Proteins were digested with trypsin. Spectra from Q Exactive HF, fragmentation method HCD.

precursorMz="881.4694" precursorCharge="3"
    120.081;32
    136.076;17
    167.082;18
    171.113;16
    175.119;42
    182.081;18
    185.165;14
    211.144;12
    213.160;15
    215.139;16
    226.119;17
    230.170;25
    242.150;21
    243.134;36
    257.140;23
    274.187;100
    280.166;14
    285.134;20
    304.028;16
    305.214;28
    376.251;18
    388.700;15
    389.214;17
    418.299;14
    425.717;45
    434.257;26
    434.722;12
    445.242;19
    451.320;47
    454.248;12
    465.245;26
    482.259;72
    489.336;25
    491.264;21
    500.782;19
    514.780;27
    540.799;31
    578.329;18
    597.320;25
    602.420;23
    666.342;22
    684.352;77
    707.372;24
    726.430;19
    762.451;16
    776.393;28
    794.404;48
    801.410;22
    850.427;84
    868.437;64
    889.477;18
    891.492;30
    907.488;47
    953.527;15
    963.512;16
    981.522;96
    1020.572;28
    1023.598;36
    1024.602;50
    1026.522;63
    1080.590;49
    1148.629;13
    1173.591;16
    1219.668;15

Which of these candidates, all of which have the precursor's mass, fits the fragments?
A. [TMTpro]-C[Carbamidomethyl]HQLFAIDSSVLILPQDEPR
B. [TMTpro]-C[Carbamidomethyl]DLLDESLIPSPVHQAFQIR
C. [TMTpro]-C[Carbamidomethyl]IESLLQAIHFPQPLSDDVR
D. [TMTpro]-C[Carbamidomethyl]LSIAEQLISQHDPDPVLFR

C, [TMTpro]-C[Carbamidomethyl]IESLLQAIHFPQPLSDDVR. Tally of matched b and y ions: 4 for A, 2 for B, 14 for C and 4 for D.

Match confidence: 0.99
Peaks accounted for: 120.081 = F immonium | 175.119 = y1 | 274.187 = y2 | 305.214 = whole tag | 389.214 = y3 | 465.245 = b1 | 578.329 = b2 | 707.372 = b3 | 776.393 = b4-H2O | 794.404 = b4 | 801.410 = y7 | 889.477 = b5-H2O | 907.488 = b5 | 1020.572 = b6 | 1026.522 = y9 | 1148.629 = b7 | 1173.591 = y10 | 1219.668 = b8
Probable co-eluting peptide: [TMTpro]-ALLC[Carbamidomethyl]EHLFTLDPTVPPLPFR (3+), giving 489.336 = b2 | 602.420 = b3 | 726.430 = y6 | 762.451 = b4 | 891.492 = b5 | 1023.598 = y9